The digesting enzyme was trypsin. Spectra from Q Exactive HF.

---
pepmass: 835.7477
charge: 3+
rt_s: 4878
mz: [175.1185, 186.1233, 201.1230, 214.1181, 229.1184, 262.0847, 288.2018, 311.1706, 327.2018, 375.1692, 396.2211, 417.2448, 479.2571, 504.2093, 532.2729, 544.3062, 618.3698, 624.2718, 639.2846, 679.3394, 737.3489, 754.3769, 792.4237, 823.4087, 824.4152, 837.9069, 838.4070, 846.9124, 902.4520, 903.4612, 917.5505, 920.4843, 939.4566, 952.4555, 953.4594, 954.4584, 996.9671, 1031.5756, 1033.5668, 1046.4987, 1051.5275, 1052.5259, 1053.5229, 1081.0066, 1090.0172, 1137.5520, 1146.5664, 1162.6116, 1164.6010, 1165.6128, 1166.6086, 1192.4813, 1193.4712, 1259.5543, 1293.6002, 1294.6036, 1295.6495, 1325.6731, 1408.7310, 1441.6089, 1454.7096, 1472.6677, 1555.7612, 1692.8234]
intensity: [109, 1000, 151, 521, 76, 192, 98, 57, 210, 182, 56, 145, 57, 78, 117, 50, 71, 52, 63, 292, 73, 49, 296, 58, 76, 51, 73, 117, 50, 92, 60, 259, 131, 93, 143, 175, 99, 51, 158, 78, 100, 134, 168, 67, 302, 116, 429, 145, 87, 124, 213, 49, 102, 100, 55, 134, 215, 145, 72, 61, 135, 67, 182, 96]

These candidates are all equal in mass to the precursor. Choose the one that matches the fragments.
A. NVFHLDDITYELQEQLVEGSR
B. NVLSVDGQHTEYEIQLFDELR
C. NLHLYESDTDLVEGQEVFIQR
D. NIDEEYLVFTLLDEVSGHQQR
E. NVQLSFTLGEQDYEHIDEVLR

Option B, NVLSVDGQHTEYEIQLFDELR. How many b and y ions does each candidate match? 4 for A, 22 for B, 2 for C, 1 for D and 4 for E.

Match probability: 99%
Fragment annotation:
175.1185 → y1
186.1233 → a2
201.1230 → internal-LS
214.1181 → b2
288.2018 → y2
327.2018 → b3
396.2211 → b4-H2O
417.2448 → y3
532.2729 → y4
679.3394 → y5
792.4237 → y6
837.9069 → y13-H2O(2+)
838.4070 → y13-NH3(2+)
846.9124 → y13(2+)
903.4612 → y7-NH3
920.4843 → y7
939.4566 → y15(2+)
996.9671 → y16(2+)
1033.5668 → y8
1046.4987 → y17(2+)
1081.0066 → y18-H2O(2+)
1090.0172 → y18(2+)
1137.5520 → y19-H2O(2+)
1146.5664 → y19(2+)
1162.6116 → y9
1325.6731 → y10
1454.7096 → y11
1472.6677 → b13
1555.7612 → y12
1692.8234 → y13
Probable second peptide in the scan: M[+15.9949]NLELVEALC[+57.0215]GFQK (2+, m/z 834.41): b2 262.0847, b3 375.1692, y4 479.2571, b4 504.2093, y7 823.4087, y8 952.4555, y9 1051.5275, y10 1164.6010